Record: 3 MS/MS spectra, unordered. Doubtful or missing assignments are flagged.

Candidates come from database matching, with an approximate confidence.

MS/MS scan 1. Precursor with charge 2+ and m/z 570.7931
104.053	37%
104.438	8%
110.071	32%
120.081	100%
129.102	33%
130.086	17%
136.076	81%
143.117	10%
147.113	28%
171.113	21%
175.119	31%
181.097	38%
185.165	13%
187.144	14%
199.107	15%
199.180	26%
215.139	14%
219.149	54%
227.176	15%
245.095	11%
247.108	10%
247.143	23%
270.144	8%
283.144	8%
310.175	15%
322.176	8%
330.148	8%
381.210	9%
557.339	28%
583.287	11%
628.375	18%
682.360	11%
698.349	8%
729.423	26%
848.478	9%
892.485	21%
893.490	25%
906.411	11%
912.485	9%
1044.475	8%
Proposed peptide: M(ox)PTLVAMAYK (more likely than not); MPTLVAM(ox)AYK (less likely)
Too few site-determining ions to place the modification firmly.
Annotated peaks, taking the likeliest candidate: 147.113 y1, 310.175 y2, 381.210 y3, 583.287 y5, 682.360 y6, 245.095 b2, 129.102 y1-H2O, 130.086 y1-NH3, 181.097 b2-CH4SO, 104.053 Imm-M, 136.076 Imm-Y

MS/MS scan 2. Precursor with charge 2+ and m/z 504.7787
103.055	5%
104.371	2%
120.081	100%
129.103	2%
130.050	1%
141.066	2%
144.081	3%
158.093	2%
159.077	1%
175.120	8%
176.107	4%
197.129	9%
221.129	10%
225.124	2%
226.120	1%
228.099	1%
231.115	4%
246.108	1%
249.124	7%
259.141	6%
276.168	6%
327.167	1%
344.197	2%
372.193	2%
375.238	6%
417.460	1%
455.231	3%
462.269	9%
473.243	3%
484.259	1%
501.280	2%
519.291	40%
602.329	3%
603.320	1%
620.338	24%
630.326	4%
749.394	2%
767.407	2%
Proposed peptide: QLFTGSVTR (almost certain)
PTMs: none
Chemical formula: C44H73N13O14
Bonds covered: 7 of 8
Order not fixed by the main ion series: Q1-L2
Annotated peaks: 175.120 y1, 276.168 y2, 375.238 y3, 462.269 y4, 519.291 y5, 620.338 y6, 767.407 y7, 158.093 y1-NH3, 259.141 y2-NH3, 501.280 y5-H2O, 602.329 y6-H2O, 749.394 y7-H2O, 225.124 b2-NH3, 372.193 b3-NH3, 473.243 b4-NH3, 141.066 internal TG-H2O, 159.077 internal TG, 221.129 internal FT-CO, 228.099 internal TGS-H2O, 231.115 internal FT-H2O, 246.108 internal TGS, 249.124 internal FT, 120.081 Imm-F

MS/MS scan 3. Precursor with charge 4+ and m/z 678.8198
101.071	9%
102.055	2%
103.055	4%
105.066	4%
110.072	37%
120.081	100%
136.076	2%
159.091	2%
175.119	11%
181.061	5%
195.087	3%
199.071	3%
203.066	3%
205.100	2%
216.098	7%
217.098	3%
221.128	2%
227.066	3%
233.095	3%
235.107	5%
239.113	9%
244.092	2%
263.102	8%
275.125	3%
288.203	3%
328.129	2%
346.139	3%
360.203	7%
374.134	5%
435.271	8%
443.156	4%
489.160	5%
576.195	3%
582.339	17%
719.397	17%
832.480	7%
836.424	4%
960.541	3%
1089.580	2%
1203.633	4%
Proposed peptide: (pyro)-QDFDSQVTHHTMVNEQLHFFLR (almost certain)
PTMs: cyclisation to pyroglutamate on the N-terminus
Chemical formula: C121H174N34O36S
Bonds covered: 14 of 21
Order not fixed by the main ion series: Q1-D2, Q6-H9, H10-V13
Annotated peaks: 175.119 y1, 288.203 y2, 435.271 y3, 582.339 y4, 719.397 y5, 360.203 y5^2+, 832.480 y6, 960.541 y7, 1089.580 y8, 1203.633 y9, 836.424 y13^2+, 227.066 b2, 374.134 b3, 489.160 b4, 576.195 b5, 199.071 a2, 346.139 a3, 203.066 internal DS, 205.100 internal TM-CO, 216.098 internal SQ, 233.095 internal TM, 235.107 internal DF-CO, 239.113 internal TH, 244.092 internal NE, 263.102 internal DF, 275.125 internal HH, 101.071 Imm-Q, 102.055 Imm-E, 110.072 Imm-H, 120.081 Imm-F

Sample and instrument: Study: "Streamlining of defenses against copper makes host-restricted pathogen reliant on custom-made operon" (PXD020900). The sample derives from Bordetella bronchiseptica. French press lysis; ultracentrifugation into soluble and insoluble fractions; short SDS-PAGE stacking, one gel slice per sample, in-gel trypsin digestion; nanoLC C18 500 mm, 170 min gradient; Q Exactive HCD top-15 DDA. Conditions of this sample: material: cells; medium: Stainer-Scholte medium. Digestion of the proteins employed trypsin. Instrument for these spectra: Q Exactive.